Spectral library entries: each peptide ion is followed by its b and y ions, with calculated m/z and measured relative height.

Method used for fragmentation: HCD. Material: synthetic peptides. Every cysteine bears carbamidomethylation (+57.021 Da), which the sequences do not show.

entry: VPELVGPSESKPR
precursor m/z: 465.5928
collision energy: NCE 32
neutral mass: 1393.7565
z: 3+
m/e|Relative intensity|Annotation
175.119|0.159|y1
197.128|0.175|b2
244.153|0.127|y4++
272.172|0.270|y2
326.171|0.095|b3
352.190|0.032|y6++
400.267|0.064|y3
400.717|0.365|y7++
429.227|1.000|y8++
439.255|0.159|b4
478.762|0.540|y9++
487.299|0.349|y4
535.304|0.508|y10++
595.345|0.048|b6
599.825|0.365|y11++
616.341|0.175|y5
648.351|0.222|y12++
703.373|0.222|y6
800.426|0.222|y7
857.448|0.572|y8
956.516|0.143|y9
1069.600|0.048|y10

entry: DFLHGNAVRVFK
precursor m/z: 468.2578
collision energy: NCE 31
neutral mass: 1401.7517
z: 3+
m/e|Relative intensity|Annotation
147.113|0.300|y1
197.128|0.020|y3++
263.103|0.290|b2
294.181|0.030|y2
360.232|0.030|y6++
376.187|0.020|b3
393.250|0.020|y3
445.764|0.320|y8++
513.246|0.030|b4
514.293|1.000|y9++
549.351|0.050|y4
555.296|0.080|b10++
570.267|0.010|b5
570.835|0.290|y10++
644.370|0.020|y11++
648.419|0.040|y5
719.456|0.030|y6
833.499|0.050|y7
890.521|0.210|y8

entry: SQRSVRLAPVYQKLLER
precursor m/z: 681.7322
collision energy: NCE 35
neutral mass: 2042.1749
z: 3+
m/e|Relative intensity|Annotation
175.119|1.000|y1
216.098|0.110|b2
230.119|0.030|b4++
304.162|0.090|y2
329.716|0.020|y5++
357.704|0.410|b6++
372.199|0.100|b3
393.745|0.010|y6++
414.246|0.070|b7++
417.246|0.140|y3
449.764|0.140|b8++
459.231|0.030|b4
475.277|0.080|y7++
498.291|0.040|b9++
524.811|0.020|y8++
530.330|0.330|y4
547.825|0.160|b10++
558.299|0.050|b5
573.338|0.160|y9++
608.856|0.020|y10++
629.357|0.180|b11++
658.425|0.380|y5
693.386|0.260|b12++
714.401|0.030|b6
743.449|0.030|y12++
757.434|0.420|b13++
786.483|0.280|y6
792.983|0.040|y13++
813.976|0.140|b14++
827.485|0.020|b7
836.499|0.190|y14++
870.518|0.090|b15++
898.522|0.020|b8
935.039|0.290|b16++
949.547|0.400|y7
1048.615|0.090|y8
1145.668|0.300|y9
1216.705|0.070|y10
1329.789|0.050|y11
1385.765|0.020|b12

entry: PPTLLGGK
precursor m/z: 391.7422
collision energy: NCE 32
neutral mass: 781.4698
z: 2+
m/e|Relative intensity|Annotation
147.113|0.120|y1
195.113|0.050|b2
204.134|0.120|y2
261.156|0.410|y3
296.160|0.060|b3
343.216|0.560|y7++
374.240|0.420|y4
409.245|0.120|b4
487.324|0.320|y5
522.329|0.040|b5
579.350|0.020|b6
588.372|0.470|y6
636.372|0.020|b7
685.424|1.000|y7

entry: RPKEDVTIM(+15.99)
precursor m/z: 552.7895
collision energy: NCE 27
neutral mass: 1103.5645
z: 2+
m/e|Relative intensity|Annotation
166.053|1.000|y1
254.161|0.050|b2
279.137|0.320|y2
380.185|0.070|y3
382.256|0.020|b3
413.725|0.110|b7++
470.267|0.250|b8++
479.253|0.020|y4
511.299|0.030|b4
626.326|0.110|b5
725.394|0.180|b6
826.442|0.300|b7
851.418|0.020|y7
939.526|0.490|b8

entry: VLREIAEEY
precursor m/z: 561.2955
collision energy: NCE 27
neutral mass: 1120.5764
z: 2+
m/e|Relative intensity|Annotation
182.081|0.770|y1
213.160|0.030|b2
311.124|0.090|y2
341.716|0.020|b6++
369.261|0.040|b3
406.237|0.060|b7++
440.166|0.020|y3
470.759|0.040|b8++
498.303|0.050|b4
511.203|0.020|y4
611.388|0.260|b5
682.425|0.420|b6
811.467|1.000|b7
909.431|0.070|y7
940.510|1.000|b8
1022.515|0.030|y8

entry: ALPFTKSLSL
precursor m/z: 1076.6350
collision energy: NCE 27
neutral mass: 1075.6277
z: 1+
m/e|Relative intensity|Annotation
429.250|0.050|b4
530.297|0.190|b5
547.345|0.190|y5
648.393|0.210|y6
658.392|0.120|b6
745.424|0.380|b7
858.508|0.650|b8
892.514|1.000|y8
945.540|0.400|b9

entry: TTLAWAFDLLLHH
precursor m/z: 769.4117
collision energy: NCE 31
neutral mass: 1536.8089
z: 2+
m/e|Relative intensity|Annotation
156.077|0.854|y1
203.103|0.771|b2
293.136|1.000|y2
316.187|0.833|b3
387.224|0.812|b4
406.220|0.500|y3
483.264|0.062|y8++
519.304|0.292|y4
573.303|0.146|b5
576.303|0.146|y9++
611.822|0.104|y10++
632.388|0.312|y5
644.340|0.125|b6
668.364|0.042|y11++
747.415|0.292|y6
894.483|0.625|y7
965.520|0.875|y8
1151.600|0.646|y9
1222.637|0.375|y10
1335.721|0.104|y11

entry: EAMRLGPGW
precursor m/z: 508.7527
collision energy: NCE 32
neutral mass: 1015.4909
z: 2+
m/e|Relative intensity|Annotation
201.087|0.143|b2
205.097|1.000|y1
262.119|0.893|y2
343.193|0.071|y6++
359.171|0.679|y3
416.193|0.357|y4
488.229|0.214|b4
529.277|0.125|y5
601.313|0.071|b5
658.334|0.482|b6
685.378|0.447|y6
812.408|0.571|b8
816.419|0.821|y7
887.456|0.196|y8

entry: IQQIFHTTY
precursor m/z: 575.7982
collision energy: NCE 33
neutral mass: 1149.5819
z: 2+
m/e|Relative intensity|Annotation
182.081|0.300|y1
242.150|1.000|b2
283.129|0.180|y2
370.208|0.320|b3
384.177|0.030|y3
391.198|0.030|y6++
434.737|0.020|b7++
455.227|0.020|y7++
483.293|0.050|b4
519.256|0.030|y8++
521.235|0.500|y4
630.361|0.030|b5
668.304|0.360|y5
767.420|0.040|b6
781.388|0.220|y6
868.468|0.020|b7
909.446|0.450|y7
1037.505|0.110|y8

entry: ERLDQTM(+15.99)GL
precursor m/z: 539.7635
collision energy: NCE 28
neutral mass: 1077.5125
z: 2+
m/e|Relative intensity|Annotation
132.102|0.340|y1
189.123|0.840|y2
286.151|0.100|b2
336.159|0.320|y3
372.188|0.130|b6++
437.206|0.310|y4
445.705|0.080|b7++
514.262|0.280|b4
642.321|0.460|b5
743.368|0.580|b6
890.404|1.000|b7
947.425|0.490|b8

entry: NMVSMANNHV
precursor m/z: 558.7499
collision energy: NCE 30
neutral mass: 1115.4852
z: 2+
m/e|Relative intensity|Annotation
118.086|0.100|y1
246.091|0.630|b2
255.145|0.110|y2
343.158|0.070|y6++
345.159|0.340|b3
554.268|0.250|y5
685.309|0.140|y6
772.341|1.000|y7
871.409|0.590|y8

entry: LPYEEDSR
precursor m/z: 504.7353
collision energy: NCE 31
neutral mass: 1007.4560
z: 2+
m/e|Relative intensity|Annotation
175.119|0.090|y1
211.144|0.070|b2
262.151|0.300|y2
374.207|0.020|b3
377.178|0.020|y3
399.667|0.030|y6++
448.193|1.000|y7++
506.221|0.090|y4
635.263|0.250|y5
747.320|0.040|b6
798.326|0.400|y6
895.379|0.190|y7